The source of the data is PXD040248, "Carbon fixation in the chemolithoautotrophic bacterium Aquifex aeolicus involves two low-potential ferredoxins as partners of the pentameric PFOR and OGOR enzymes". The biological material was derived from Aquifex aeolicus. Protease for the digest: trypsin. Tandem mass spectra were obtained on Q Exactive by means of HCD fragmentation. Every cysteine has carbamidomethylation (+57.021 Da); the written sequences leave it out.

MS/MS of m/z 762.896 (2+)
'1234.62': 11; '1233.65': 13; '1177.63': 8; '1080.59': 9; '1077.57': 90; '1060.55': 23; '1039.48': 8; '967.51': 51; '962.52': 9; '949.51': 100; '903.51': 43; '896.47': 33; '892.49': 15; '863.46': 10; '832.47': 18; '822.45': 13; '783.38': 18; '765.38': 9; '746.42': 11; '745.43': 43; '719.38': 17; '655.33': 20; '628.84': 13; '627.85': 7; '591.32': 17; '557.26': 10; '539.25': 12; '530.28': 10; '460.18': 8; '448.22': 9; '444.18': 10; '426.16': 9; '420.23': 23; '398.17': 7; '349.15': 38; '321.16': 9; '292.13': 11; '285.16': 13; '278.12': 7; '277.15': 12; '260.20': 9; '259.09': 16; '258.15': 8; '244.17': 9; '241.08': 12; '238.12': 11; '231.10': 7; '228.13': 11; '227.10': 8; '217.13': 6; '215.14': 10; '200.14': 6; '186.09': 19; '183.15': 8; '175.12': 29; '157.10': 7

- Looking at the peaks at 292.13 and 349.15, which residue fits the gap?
  With a residue mass of 57.02, glycine (G) matches the gap of 57.02.

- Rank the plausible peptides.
  GAYGVQGFGATIVER (firm, 99%)

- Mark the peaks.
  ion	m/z
y1	175.12
internal-GVQ	285.16
b3	292.13
a4	321.16
b4	349.15
a5	420.23
b5	448.22
y10-18^2	530.28
y7	745.43
y8	892.49
y9	949.51
y10-17	1060.55
y10	1077.57
y12	1233.65